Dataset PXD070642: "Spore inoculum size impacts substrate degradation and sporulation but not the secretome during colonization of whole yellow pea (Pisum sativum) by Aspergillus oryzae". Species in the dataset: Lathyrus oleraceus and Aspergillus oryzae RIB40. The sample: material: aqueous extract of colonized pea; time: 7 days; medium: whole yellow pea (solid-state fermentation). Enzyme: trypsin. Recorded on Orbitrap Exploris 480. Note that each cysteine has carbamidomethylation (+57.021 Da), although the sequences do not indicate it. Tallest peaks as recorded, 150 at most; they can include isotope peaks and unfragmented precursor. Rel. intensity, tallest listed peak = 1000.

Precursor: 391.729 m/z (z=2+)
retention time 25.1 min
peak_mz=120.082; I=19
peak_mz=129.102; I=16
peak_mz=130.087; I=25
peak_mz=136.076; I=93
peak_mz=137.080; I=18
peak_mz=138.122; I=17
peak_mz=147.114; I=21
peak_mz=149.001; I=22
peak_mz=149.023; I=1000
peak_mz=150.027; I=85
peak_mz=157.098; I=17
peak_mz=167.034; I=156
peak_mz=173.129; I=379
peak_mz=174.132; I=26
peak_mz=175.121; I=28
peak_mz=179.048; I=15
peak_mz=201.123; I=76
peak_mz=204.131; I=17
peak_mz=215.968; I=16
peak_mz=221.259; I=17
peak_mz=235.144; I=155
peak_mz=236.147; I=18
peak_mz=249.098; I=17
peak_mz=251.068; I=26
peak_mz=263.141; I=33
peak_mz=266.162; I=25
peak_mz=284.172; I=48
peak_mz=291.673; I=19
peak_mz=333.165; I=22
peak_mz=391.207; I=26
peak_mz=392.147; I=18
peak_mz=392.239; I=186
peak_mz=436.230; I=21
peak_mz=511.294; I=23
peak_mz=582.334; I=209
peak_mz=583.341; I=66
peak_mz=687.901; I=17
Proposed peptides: {"ISAQVHK": "good"}
Elemental formula: C34H59N11O10
Monoisotopic mass: 781.4446 Da
Share of listed intensity explained: 32%
Bond coverage: 4 of 6
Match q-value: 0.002
Protein match: DNA, SC003 (AO090003001244, Q2UJF0)
Cleavage: one end was not made by the enzyme
Residues whose order the peaks leave open: I1-S2, Q4-V5
Peak annotations: 129.102 (y1-H2O) | 130.087 (y1-NH3) | 147.114 (y1) | 173.129 (a2) | 174.132 (a2 isotope) | 201.123 (b2) | 266.162 (y2-H2O) | 284.172 (y2) | 291.673 (y5 2+) | 436.230 (int. AQVH) | 511.294 (y4) | 582.334 (y5) | 583.341 (y5 isotope)